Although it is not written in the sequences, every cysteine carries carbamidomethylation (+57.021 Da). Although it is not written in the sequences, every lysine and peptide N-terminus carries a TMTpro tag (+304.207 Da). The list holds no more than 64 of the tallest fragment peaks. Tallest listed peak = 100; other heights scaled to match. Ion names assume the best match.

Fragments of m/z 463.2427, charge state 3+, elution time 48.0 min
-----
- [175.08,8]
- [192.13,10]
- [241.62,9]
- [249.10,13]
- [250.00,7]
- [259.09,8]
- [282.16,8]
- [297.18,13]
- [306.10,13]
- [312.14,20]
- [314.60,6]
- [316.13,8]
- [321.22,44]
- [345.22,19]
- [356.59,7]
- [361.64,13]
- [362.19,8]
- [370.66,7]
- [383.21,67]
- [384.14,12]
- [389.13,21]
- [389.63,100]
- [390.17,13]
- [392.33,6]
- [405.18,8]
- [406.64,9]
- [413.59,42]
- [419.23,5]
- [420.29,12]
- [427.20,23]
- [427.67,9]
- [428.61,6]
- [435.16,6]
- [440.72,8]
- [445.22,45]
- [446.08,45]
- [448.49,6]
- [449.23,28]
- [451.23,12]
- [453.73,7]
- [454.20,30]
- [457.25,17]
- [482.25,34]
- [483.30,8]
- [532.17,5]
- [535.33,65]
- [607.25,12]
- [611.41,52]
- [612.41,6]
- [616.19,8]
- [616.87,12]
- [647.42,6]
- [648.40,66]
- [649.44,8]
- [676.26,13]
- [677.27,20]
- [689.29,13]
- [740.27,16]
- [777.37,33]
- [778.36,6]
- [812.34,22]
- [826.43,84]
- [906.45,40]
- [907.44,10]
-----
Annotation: 175.08 = y1 +R | 312.14 = y2 +H | 383.21 = y3 +A | 192.13 = y3²⁺ | 482.25 = y4 +V | 241.62 = y4²⁺ | 611.41 = y5 +E | 306.10 = y5²⁺ | 740.27 = y6 +E | 370.66 = y6²⁺ | 427.20 = y7²⁺ +L | 420.29 = b1 +D | 535.33 = b2 +D | 648.40 = b3 +L | 777.37 = b4 +E | 389.63 = b4²⁺ | 906.45 = b5 +E | 454.20 = b5²⁺ | 607.25 = b8²⁺ +VAH | 297.18 = y5-H2O²⁺ | 361.64 = y6-H2O²⁺ | 392.33 = a1 | 457.25 = p-H2O³⁺ | 384.14 = y3+i | 483.30 = y4+i | 612.41 = y5+i | 649.44 = b3+i | 778.36 = b4+i | 907.44 = b5+i
Suggested sequence: DDLEEVAHR
Reliability: 0.99
PTMs: only the fixed ones
Precursor error: -0.1 ppm
Share of listed intensity explained: 55%

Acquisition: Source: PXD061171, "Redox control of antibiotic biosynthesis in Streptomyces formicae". The sample under study is from Streptomyces formicae. Experimental condition: material: whole-cell biomass; medium: SFM agar; time: 5 days growth. Digestion of the proteins employed trypsin. MS instrument: Orbitrap Eclipse | fragmentation: CID. Fragments were measured at unit resolution, so match them within 0.5 m/z.